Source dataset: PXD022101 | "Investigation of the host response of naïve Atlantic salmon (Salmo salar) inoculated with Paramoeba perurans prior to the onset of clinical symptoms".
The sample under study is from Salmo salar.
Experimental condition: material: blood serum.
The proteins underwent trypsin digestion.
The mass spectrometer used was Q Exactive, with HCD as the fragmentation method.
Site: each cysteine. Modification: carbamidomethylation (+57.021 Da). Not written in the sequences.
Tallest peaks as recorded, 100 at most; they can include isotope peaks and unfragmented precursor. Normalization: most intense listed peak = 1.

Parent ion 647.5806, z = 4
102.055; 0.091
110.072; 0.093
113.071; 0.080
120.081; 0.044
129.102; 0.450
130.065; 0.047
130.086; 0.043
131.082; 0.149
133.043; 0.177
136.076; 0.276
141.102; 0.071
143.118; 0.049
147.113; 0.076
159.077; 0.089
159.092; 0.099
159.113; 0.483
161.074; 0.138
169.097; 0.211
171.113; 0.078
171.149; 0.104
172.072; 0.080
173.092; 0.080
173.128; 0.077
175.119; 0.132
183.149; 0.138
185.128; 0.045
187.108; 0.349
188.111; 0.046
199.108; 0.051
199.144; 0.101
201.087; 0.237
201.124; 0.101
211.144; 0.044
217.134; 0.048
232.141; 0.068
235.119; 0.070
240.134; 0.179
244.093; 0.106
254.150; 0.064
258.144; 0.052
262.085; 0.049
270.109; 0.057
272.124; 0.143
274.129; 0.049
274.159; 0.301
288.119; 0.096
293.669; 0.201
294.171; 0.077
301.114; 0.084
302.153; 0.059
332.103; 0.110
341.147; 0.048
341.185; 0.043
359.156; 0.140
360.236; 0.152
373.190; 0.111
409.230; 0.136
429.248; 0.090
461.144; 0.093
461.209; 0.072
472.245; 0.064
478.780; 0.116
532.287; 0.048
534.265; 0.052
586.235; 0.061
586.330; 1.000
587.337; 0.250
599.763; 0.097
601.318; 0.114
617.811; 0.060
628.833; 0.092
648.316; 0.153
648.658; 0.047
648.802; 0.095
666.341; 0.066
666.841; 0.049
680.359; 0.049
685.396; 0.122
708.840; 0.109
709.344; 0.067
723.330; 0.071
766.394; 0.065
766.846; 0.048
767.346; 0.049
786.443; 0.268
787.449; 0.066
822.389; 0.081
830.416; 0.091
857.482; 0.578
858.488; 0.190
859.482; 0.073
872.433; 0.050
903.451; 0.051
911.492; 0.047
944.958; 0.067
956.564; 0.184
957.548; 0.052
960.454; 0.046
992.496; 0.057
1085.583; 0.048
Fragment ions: y1 175.119 | y2 232.141 | y3 360.236 | y5 586.330 | y5^2+ 293.669 | y6 685.396 | y7 786.443 | y8 857.482 | y8^2+ 429.248 | y9 956.564 | y9^2+ 478.780 | y10 1085.583 | y12^2+ 628.833 | y13^2+ 708.840 | y17^2+ 944.958 | b2 187.108 | b3 258.144 | b12^2+ 666.341 | y4-NH3 472.245 | b2-H2O 169.097 | b3-H2O 240.134 | b9-H2O 911.492 | b19-H2O^2+ 992.496 | a2 159.113 | int. SA-CO 131.082 | int. VA-CO 143.118 | int. SA 159.077 | int. VA 171.113 | int. GN 172.072 | int. AT 173.092 | int. TV-CO 173.128 | int. AL 185.128 | int. AE 201.087 | int. TV 201.124 | int. NE 244.093 | int. SAE-H2O 270.109 | int. AEA 272.124 | int. SAE 288.119 | int. GNE 301.114 | int. CGN 332.103 | int. SAEA 359.156 | int. CGNE 461.144 | imm. E 102.055 | imm. C(cam) 133.043 | b2 isotope 188.111 | y5^2+ isotope 294.171 | y5 isotope 587.337 | b12^2+ isotope 666.841 | y13^2+ isotope 709.344 | y7 isotope 787.449 | y8 isotope 858.488
Peptide: VSAEALKTEELCGNEVATVPEKGR, probability 99%
Chemical formula: C108H183N31O40S
Error: -1.0 ppm
Explained intensity: 63%
Bond coverage: 14 of 23
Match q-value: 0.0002
Source protein: Alpha-2-macroglobulin (LOC106580937, A0ABM3DLD8)
Organism: Salmo salar
Precursor neutral mass: 2586.293 Da